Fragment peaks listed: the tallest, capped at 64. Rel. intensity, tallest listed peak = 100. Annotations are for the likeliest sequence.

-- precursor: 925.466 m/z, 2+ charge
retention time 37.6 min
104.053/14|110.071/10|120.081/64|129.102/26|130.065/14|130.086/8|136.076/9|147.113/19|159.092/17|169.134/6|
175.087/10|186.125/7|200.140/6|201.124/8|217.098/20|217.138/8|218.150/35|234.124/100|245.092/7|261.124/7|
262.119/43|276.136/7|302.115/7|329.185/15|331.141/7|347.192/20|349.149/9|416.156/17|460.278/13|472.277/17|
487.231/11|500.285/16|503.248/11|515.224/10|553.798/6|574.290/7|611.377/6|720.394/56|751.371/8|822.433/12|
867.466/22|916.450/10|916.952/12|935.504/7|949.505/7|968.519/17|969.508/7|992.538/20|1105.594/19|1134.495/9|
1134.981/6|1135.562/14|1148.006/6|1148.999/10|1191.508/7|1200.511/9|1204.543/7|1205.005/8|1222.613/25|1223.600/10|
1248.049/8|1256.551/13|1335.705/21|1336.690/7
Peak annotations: 120.081 immonium F, 129.102 y1-H2O, 1222.613 y10, 1335.705 y11, 147.113 y1, 416.156 b3, 472.277 y4, 159.092 immonium W, 1135.562 y9, 916.952 parent-NH3²⁺, 487.231 a4, 515.224 b4, 916.450 parent-H2O²⁺, 130.086 y1-NH3, 302.115 b2, 949.505 y8
Best candidate: WDNVLSWDFSKPEVK, 0.99
Modifications: none
Molecular formula: C87H124N20O25
Monoisotopic mass: 1848.9046 Da
Matched intensity: 29%
Bond coverage: 8 of 14
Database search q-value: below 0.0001
Source protein: Acetate--CoA ligase (Celly_1908, F0RCN4)
Location: 41-55
Neutral mass: 1848.917 Da
Order not shown by the fragments: W1-D2, D8-K11, P12-V14

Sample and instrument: Organisms in this study: Cellulophaga lytica and Pseudosulfitobacter pseudonitzschiae. Sample details: material: cells from agar colonies; medium: RMAR agar (1.2% agar). Digestion was done with trypsin. The spectra come from Orbitrap Exploris 480, and fragmentation was by HCD.